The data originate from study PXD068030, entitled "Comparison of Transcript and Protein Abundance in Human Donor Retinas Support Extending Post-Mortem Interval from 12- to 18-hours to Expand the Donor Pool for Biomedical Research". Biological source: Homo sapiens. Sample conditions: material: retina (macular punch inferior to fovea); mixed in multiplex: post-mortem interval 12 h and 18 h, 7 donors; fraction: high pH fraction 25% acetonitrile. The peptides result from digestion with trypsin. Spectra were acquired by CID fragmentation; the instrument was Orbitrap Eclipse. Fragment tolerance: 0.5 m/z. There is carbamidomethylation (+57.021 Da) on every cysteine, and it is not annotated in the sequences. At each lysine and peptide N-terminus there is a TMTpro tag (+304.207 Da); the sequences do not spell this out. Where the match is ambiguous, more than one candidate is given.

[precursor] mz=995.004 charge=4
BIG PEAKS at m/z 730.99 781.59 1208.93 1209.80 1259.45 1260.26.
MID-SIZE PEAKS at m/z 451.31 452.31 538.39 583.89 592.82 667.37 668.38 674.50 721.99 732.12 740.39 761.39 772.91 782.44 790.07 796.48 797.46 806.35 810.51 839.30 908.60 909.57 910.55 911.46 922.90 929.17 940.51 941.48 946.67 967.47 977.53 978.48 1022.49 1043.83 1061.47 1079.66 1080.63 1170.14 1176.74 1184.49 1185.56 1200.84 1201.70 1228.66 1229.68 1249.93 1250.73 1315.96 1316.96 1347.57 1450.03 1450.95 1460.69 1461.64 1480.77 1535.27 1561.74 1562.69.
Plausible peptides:
1. M[Oxidation]NEDTGTDYITPWQLSQVVDGGGIGIIEESK (prob. 99%)
Modified residues: oxidation on M1
Monoisotopic mass: 3975.9909 Da
Share of listed intensity explained: 59%
Backbone bonds with an ion: 12 of 30
Protein: Prostaglandin reductase 2 (PTGR2, Q8N8N7)
Protein positions: 56-86
Species: Homo sapiens
Observed mass: 3975.987 Da
Identified fragments: 1259.45: y21++, 1208.93: y20++, 781.59: b11++, 730.99: b10++, 451.31: y1+, 674.50: b9++, 1200.84: b18++, 796.48: y4+, 538.39: y2+, 1460.69: b10+, 1561.74: b11+, 1043.83: b15++, 667.37: y3+ or a3+, 1315.96: y22++, 1461.64: b10+ iso1, 909.57: y5+, 1562.69: b11+ iso1, 1184.49: b8+, 946.67: y16++, 1185.56: b8+ iso1, 1079.66: y7+, 1450.03: b24++, 797.46: y4+ iso1, 1347.57: b9+, 910.55: y5+ iso1, 810.51: b4+, 1080.63: y7+ iso1, 940.51: a6+